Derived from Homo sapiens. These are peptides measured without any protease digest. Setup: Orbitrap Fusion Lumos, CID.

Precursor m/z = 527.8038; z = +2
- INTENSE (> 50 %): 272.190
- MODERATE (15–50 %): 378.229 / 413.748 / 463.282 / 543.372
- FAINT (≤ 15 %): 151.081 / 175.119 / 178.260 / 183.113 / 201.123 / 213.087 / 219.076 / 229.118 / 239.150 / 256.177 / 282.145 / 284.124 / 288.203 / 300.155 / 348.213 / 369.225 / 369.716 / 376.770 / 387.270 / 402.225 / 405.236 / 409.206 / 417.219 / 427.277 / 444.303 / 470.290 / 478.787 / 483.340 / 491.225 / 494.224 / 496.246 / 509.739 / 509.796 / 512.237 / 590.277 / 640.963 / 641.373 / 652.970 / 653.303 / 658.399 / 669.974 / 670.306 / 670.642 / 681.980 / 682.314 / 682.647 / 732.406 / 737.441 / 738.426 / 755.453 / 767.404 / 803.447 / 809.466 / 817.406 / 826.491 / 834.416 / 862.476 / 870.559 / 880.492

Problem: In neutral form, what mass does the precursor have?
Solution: 1053.593 Da, calculated as (m/z − 1.00728) × 2.

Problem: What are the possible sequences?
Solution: EVAPDVRLR 99%

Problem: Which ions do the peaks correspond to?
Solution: 175.119 -> y1; 201.123 -> a2; 213.087 -> internal PD; 229.118 -> b2; 256.177 -> internal VR; 272.190 -> y4²⁺; 282.145 -> b3-H2O; 284.124 -> internal APD; 288.203 -> y2; 300.155 -> b3; 369.225 -> y6-H2O²⁺; 369.716 -> y6-NH3²⁺; 378.229 -> y6²⁺; 405.236 -> y7-NH3²⁺; 413.748 -> y7²⁺; 427.277 -> y3-NH3; 444.303 -> y3; 463.282 -> y8²⁺; 494.224 -> b5-H2O; 512.237 -> b5; 543.372 -> y4; 641.373 -> y5-NH3; 658.399 -> y5; 737.441 -> y6-H2O; 738.426 -> y6-NH3; 755.453 -> y6; 767.404 -> b7; 809.466 -> y7-NH3; 826.491 -> y7; 862.476 -> b8-H2O; 880.492 -> b8